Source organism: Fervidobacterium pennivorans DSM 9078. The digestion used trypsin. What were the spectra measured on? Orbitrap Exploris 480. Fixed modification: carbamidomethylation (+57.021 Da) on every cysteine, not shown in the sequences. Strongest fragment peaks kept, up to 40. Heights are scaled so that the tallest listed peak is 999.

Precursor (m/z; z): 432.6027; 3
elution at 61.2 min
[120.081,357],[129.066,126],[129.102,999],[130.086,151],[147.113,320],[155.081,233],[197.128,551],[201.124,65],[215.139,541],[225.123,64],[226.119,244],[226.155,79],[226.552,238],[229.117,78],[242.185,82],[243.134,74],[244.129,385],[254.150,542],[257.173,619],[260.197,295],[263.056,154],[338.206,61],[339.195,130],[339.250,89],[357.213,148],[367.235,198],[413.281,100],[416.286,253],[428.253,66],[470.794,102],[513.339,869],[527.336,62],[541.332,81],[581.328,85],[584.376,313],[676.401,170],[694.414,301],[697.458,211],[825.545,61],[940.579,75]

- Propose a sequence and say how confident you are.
  1. EIIDKLAPGVLK (confidence 99%)

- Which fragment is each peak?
  y1-H2O: 129.102
y1-NH3: 130.086
y1: 147.113
internal-PG: 155.081
internal-ID-CO: 201.124
a2: 215.139
b2-H2O: 225.123
internal-APG: 226.119
internal-ID: 229.117
y2-H2O: 242.185
b2: 243.134
internal-DK: 244.129
internal-PGV: 254.150
y5²⁺: 257.173
y2: 260.197
b3-H2O: 338.206
internal-IDK: 357.213
internal-PGVL: 367.235
y8²⁺: 413.281
y4: 416.286
internal-DKLA: 428.253
y9²⁺: 470.794
y5: 513.339
y10²⁺: 527.336
b5-H2O: 581.328
y6: 584.376
b6-H2O: 694.414
y7: 697.458
y9: 940.579

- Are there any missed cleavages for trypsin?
  No cut occurred after K5, so the count is 1.

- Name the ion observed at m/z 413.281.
  That's y8²⁺ at m/z 413.281, in other words the last 8 residues (KLAPGVLK), charge 2+.

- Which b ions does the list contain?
  b2.